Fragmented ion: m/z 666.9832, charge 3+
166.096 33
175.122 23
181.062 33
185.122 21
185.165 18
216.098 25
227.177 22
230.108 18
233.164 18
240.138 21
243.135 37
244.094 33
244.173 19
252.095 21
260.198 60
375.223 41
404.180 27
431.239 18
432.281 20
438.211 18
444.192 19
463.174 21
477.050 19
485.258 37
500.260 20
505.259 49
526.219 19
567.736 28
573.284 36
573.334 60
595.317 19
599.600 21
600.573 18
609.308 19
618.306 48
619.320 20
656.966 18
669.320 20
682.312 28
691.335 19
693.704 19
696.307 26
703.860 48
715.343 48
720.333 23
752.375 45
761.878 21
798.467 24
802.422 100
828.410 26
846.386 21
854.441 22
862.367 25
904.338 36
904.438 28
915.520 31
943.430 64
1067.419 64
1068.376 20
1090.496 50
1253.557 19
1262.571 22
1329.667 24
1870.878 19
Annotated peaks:
y2 260.198
y3 375.223
y5 618.306
y7 802.422
y8 915.520
y12++ 703.860
y16 1870.878
b2 244.094
b12++ 691.335
y13-H2O++ 752.375
b8-NH3 904.338
b9-NH3 1067.419
b12-H2O++ 682.312
a2 216.098
ID: QDAYDGRDYIALNEDLK
Reliability: 99%
Precursor error: -2.6 ppm | Explained intensity: 32% | Backbone bonds with an ion: 8 of 16 | Observed mass: 1997.928 Da

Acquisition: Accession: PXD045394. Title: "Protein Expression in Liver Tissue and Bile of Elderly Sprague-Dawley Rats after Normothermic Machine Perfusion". Species: Rattus norvegicus. The study asks how donor age affects liver graft quality during normothermic ex vivo machine perfusion. Livers from 3- and 12-month-old rats were either perfused for 6 hours at 37 °C or kept in static cold storage as reference (6 per group). Liver tissue and bile after perfusion were analysed by label-free proteomics. Sample details: strain: Sprague-Dawley; material: liver tissue. The proteins underwent trypsin digestion. Source instrument: impact II.